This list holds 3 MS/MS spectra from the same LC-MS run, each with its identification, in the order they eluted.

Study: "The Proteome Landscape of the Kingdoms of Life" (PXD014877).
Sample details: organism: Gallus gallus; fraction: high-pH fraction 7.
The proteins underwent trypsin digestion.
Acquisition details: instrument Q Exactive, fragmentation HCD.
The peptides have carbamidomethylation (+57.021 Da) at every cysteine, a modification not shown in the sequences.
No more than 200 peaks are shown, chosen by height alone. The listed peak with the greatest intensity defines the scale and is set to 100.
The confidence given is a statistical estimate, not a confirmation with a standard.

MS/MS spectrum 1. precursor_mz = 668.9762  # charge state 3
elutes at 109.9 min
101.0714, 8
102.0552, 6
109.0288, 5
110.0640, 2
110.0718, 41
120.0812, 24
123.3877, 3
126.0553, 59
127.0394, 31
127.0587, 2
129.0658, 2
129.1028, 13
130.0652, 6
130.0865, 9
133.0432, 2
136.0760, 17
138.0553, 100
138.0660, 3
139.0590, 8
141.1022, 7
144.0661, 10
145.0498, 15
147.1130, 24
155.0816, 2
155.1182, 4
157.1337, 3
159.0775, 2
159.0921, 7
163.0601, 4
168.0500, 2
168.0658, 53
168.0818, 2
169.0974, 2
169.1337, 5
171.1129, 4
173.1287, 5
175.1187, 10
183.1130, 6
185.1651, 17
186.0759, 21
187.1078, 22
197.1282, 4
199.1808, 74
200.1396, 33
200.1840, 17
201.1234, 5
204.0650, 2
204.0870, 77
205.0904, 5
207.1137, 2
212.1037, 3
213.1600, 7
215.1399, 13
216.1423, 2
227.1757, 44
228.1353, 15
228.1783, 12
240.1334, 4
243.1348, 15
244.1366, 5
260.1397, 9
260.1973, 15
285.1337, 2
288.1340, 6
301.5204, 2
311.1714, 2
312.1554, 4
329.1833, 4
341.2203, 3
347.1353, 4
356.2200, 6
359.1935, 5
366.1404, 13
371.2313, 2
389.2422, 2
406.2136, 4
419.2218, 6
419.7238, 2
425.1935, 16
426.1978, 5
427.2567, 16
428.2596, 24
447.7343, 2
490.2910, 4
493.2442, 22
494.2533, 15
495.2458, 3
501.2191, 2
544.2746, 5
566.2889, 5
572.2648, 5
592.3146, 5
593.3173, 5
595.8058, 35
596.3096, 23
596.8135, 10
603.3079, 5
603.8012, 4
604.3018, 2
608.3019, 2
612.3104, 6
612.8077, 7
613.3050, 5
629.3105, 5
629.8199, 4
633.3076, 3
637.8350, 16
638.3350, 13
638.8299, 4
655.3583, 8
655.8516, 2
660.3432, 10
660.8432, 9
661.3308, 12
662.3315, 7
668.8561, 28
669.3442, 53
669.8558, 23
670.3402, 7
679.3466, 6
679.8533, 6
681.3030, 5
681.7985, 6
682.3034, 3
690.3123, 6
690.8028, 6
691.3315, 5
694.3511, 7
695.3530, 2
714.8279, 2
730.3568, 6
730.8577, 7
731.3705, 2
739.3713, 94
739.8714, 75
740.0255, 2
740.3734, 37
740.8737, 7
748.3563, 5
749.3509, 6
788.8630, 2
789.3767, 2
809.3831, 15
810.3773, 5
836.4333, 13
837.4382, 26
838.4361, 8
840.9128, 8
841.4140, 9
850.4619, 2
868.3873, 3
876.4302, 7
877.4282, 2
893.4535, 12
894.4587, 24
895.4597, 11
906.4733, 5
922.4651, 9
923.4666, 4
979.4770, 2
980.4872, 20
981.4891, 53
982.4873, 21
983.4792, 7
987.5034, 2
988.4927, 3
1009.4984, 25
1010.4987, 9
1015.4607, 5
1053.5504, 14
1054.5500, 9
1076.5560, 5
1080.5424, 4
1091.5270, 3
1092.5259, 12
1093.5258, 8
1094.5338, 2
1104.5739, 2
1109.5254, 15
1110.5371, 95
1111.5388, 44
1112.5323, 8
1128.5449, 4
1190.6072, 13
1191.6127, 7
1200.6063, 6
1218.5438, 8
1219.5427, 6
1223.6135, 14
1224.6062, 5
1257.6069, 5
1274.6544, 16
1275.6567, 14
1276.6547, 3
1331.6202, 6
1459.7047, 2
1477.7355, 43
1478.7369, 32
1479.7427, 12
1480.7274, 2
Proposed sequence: TWHFN[+730.2644]VTEIK (confidence 0.90)
Modifications: an N-glycan of composition HexNAc2Hex2 on N5
Bonds covered: 5 of 9
Peak identities:
mz,ion
147.1130,y(1)
260.1973,y(2)
288.1340,b(2)
425.1935,b(3)
572.2648,b(4)
1015.4607,b(8)
129.1028,y(1)-H2O
130.0865,y(1)-NH3
371.2313,y(3)-H2O
1110.5371,b(9)-H2O
260.1397,a(2)
138.0553,HexNAc fragment
144.0661,HexNAc fragment
168.0658,HexNAc-2H2O
186.0759,HexNAc-H2O
204.0870,HexNAc
366.1404,HexHexNAc
493.2442,Y1+++
637.8350,Y0++
739.3713,Y1++
840.9128,Y2++
1274.6544,Y0
1477.7355,Y1
173.1287,internal VT-CO
183.1130,internal VT-H2O
201.1234,internal VT
215.1399,internal EI-CO
243.1348,internal EI
285.1337,internal HF
102.0552,imm E
110.0718,imm H
120.0812,imm F
159.0921,imm W
139.0590,HexNAc fragment isotope
205.0904,HexNAc isotope
216.1423,internal EI-CO isotope
244.1366,internal EI isotope
426.1978,b(3) isotope
638.3350,Y0++ isotope
739.8714,Y1++ isotope
740.3734,Y1++ 2nd isotope
740.8737,Y1++ 3rd isotope
841.4140,Y2++ isotope
1111.5388,b(9)-H2O isotope
1112.5323,b(9)-H2O 2nd isotope
1275.6567,Y0 isotope
1276.6547,Y0 2nd isotope
1478.7369,Y1 isotope
1479.7427,Y1 2nd isotope

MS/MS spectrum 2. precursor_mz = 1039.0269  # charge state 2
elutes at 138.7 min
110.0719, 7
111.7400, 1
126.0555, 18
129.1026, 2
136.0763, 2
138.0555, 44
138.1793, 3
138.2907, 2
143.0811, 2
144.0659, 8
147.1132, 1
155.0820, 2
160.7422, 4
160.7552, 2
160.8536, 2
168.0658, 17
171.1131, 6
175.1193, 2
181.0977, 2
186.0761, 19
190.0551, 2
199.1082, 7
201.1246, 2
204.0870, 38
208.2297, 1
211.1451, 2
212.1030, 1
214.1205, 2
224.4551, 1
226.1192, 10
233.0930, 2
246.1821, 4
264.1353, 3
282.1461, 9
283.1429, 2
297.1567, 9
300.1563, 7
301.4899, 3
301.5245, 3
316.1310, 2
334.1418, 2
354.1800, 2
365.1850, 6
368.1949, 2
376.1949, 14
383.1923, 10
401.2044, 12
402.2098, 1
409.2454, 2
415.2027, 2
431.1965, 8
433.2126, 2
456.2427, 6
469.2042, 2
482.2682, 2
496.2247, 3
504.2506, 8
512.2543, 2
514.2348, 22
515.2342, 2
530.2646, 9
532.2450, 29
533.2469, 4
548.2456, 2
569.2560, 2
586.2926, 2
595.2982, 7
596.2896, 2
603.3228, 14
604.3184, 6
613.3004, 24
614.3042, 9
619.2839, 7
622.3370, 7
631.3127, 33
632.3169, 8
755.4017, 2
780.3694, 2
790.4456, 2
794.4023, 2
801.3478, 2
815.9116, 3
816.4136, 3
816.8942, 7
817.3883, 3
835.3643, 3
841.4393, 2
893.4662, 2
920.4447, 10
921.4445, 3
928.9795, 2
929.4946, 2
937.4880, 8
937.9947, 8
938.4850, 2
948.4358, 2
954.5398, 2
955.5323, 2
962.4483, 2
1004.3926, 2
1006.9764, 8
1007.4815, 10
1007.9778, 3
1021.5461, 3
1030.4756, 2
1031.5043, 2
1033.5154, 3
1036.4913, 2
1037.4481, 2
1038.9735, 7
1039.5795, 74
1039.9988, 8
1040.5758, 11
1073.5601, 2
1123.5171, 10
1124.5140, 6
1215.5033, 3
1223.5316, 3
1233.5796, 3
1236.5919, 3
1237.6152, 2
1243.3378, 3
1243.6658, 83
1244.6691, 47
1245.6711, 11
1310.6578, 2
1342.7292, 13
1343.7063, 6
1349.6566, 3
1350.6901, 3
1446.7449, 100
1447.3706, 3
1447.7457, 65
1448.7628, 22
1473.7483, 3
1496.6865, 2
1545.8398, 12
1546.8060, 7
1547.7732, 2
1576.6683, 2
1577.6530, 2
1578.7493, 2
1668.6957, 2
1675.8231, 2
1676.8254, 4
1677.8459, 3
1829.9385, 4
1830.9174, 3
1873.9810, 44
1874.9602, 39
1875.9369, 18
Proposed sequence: TPTTMVPLISTIAGDNSR with O-linked sugar of composition HexNAc1 (+203.079 Da) (unlocalised) (confidence 0.90)
Peak identities:
mz,ion
175.1193,y(1)
376.1949,y(3)
548.2456,y(5)
619.2839,y(6)
920.4447,y(9)
1243.6658,y(12)
622.3370,y(12)++
1342.7292,y(13)
199.1082,b(2)
300.1563,b(3)
401.2044,b(4)
532.2450,b(5)
631.3127,b(6)
181.0977,b(2)-H2O
282.1461,b(3)-H2O
383.1923,b(4)-H2O
514.2348,b(5)-H2O
613.3004,b(6)-H2O
171.1131,a(2)
504.2506,a(5)
603.3228,a(6)
138.0555,HexNAc fragment
144.0659,HexNAc fragment
168.0658,HexNAc-2H2O
186.0761,HexNAc-H2O
204.0870,HexNAc
937.4880,Y0++
1873.9810,Y0
201.1246,internal IS
211.1451,internal PL
316.1310,internal TTM-H2O
334.1418,internal TTM
431.1965,internal PTTM
433.2126,internal TTMV
530.2646,internal PTTMV
402.2098,b(4) isotope
515.2342,b(5)-H2O isotope
533.2469,b(5) isotope
614.3042,b(6)-H2O isotope
632.3169,b(6) isotope
921.4445,y(9) isotope
937.9947,Y0++ isotope
1244.6691,y(12) isotope
1245.6711,y(12) 2nd isotope

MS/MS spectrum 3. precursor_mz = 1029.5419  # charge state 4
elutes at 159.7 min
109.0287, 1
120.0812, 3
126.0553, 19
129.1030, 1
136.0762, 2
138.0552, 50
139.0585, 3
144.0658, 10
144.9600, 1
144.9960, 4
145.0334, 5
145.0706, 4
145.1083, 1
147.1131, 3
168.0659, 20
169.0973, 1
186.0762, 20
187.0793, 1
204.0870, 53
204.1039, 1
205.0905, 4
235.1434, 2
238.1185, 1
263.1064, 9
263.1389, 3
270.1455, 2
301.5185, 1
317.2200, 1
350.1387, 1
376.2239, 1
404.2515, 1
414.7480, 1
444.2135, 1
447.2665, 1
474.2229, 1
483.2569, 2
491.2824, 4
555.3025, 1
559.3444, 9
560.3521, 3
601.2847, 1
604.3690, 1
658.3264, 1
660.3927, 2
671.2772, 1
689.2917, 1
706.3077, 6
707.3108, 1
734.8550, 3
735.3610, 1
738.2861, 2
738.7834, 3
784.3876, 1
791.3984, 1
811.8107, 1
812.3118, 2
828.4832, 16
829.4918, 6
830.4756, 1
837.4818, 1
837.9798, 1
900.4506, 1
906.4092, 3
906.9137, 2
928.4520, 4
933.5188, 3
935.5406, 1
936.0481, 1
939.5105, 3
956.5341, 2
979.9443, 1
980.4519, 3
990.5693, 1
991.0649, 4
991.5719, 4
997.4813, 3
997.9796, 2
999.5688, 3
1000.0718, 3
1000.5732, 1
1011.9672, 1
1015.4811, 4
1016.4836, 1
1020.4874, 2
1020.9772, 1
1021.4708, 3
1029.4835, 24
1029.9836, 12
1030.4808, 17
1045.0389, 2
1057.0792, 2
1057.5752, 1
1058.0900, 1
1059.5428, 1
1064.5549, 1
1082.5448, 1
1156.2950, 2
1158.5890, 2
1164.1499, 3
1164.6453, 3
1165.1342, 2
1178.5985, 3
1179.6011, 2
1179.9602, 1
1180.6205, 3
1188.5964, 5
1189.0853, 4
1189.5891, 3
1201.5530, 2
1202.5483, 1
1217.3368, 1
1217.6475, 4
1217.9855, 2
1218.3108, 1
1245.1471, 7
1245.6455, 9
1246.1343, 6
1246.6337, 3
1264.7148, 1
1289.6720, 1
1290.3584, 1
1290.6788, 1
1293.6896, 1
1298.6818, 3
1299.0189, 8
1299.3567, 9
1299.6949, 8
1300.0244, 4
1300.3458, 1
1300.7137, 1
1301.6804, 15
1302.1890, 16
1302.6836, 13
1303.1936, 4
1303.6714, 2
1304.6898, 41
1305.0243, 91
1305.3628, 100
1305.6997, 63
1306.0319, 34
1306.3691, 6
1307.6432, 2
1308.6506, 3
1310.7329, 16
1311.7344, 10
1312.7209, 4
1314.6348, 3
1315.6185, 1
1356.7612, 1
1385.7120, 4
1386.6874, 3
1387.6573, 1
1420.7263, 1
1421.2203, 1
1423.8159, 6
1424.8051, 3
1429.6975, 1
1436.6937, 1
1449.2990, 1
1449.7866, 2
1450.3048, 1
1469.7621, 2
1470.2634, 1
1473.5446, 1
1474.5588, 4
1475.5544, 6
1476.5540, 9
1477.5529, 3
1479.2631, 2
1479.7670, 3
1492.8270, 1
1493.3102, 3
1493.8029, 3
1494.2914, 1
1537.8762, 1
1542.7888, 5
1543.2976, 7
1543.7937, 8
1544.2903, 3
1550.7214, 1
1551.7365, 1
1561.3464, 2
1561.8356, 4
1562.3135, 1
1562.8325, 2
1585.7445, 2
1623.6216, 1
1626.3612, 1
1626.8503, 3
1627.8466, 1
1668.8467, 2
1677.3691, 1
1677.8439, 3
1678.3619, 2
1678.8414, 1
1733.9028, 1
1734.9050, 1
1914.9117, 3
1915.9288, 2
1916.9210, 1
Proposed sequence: YVLASQEHSGEIATVTIDQPVHIIPASVQPATPTTIK with O-linked sugar of composition HexNAc1 (+203.079 Da) (unlocalised) (confidence 0.90)
Peak identities:
mz,ion
147.1131,y(1)
559.3444,y(5)
660.3927,y(6)
828.4832,y(8)
956.5341,y(9)
1310.7329,y(13)
1423.8159,y(14)
837.4818,y(16)++
935.5406,y(18)++
999.5688,y(19)++
1057.0792,y(20)++
1164.1499,y(22)++
1449.2990,y(28)++
1561.3464,y(30)++
263.1389,b(2)
376.2239,b(3)
791.3984,b(7)
928.4520,b(8)
1015.4811,b(9)
1201.5530,b(11)
1314.6348,b(12)
900.4506,b(17)++
1188.5964,b(22)++
1245.1471,b(23)++
1301.6804,b(24)++
1385.7120,b(26)++
1542.7888,b(29)++
1626.8503,b(31)++
129.1030,y(1)-H2O
939.5105,y(9)-NH3
1293.6896,y(13)-NH3
990.5693,y(19)-H2O++
991.0649,y(19)-NH3++
997.4813,b(9)-H2O
734.8550,b(14)-H2O++
784.3876,b(15)-H2O++
1668.8467,b(16)-H2O
1420.7263,b(27)-NH3++
1469.7621,b(28)-H2O++
235.1434,a(2)
138.0552,HexNAc fragment
144.0658,HexNAc fragment
168.0659,HexNAc-2H2O
186.0762,HexNAc-H2O
204.0870,HexNAc
1304.6898,Y0+++
169.0973,internal PA
270.1455,internal PAT
483.2569,internal PASVQ
560.3521,internal PVHII
136.0762,imm Y
139.0585,HexNAc fragment isotope
187.0793,HexNAc-H2O isotope
205.0905,HexNAc isotope
735.3610,b(14)-H2O++ isotope
829.4918,y(8) isotope
837.9798,y(16)++ isotope
936.0481,y(18)++ isotope
991.5719,y(19)-NH3++ isotope
1000.0718,y(19)++ isotope
1000.5732,y(19)++ 2nd isotope
1016.4836,b(9) isotope
1057.5752,y(20)++ isotope
1164.6453,y(22)++ isotope
1202.5483,b(11) isotope
1245.6455,b(23)++ isotope
1302.1890,b(24)++ isotope
1302.6836,b(24)++ 2nd isotope
1303.1936,b(24)++ 3rd isotope
1305.0243,Y0+++ isotope
1305.3628,Y0+++ 2nd isotope
1305.6997,Y0+++ 3rd isotope
1311.7344,y(13) isotope
1421.2203,b(27)-NH3++ isotope
1470.2634,b(28)-H2O++ isotope
1543.2976,b(29)++ isotope
1543.7937,b(29)++ 2nd isotope
1544.2903,b(29)++ 3rd isotope
1561.8356,y(30)++ isotope